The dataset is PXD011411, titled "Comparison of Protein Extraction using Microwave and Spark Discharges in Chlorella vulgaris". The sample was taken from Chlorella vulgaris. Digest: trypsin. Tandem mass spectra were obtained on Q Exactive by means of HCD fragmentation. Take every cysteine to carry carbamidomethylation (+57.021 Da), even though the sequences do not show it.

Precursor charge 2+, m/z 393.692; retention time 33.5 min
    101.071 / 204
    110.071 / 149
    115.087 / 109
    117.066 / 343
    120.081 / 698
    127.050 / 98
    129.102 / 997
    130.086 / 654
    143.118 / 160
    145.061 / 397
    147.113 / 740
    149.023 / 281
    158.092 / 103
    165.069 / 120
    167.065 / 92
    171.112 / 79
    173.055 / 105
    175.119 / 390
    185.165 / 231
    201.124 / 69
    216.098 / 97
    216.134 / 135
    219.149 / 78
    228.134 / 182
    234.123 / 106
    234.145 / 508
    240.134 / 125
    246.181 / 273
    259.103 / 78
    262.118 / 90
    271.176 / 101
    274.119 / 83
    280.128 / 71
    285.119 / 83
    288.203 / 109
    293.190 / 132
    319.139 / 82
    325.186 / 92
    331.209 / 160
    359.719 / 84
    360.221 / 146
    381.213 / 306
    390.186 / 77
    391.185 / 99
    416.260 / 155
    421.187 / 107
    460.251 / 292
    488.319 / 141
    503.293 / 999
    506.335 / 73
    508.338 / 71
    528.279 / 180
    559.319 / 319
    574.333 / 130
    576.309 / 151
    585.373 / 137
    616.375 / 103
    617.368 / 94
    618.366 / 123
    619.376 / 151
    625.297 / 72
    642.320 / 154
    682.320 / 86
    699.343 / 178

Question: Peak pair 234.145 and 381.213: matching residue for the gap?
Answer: The gap equals 147.068 and corresponds to phenylalanine (F), which has a residue mass of 147.068.

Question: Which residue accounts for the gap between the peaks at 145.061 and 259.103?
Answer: Difference 114.042, in line with asparagine (N) (residue mass 114.043).

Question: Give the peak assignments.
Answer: a_2 117.07 | Imm-F 120.08 | b_2-H2O 127.05 | y_1-H2O 129.10 | y_1-NH3 130.09 | b_2 145.06 | y_1 147.11 | y_2-H2O 216.13 | y_2 234.15 | b_3 259.10 | internal GNF 319.14 | y_3 381.21 | y_4 528.28 | y_5-NH3 625.30 | y_5 642.32 | y_6-NH3 682.32 | y_6 699.34

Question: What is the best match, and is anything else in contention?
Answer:
1) SGNFFSK | secure

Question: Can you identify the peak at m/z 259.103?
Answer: The ion b_3 gives the peak at m/z 259.103; it corresponds to the first 3 residues (SGN), charge 1+.

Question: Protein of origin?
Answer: Antifreeze protein (D9Q98_007846, A0A9D4THN4), residues 219 to 225.

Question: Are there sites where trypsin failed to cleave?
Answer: It has none.

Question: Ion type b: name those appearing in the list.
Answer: b2 and b3.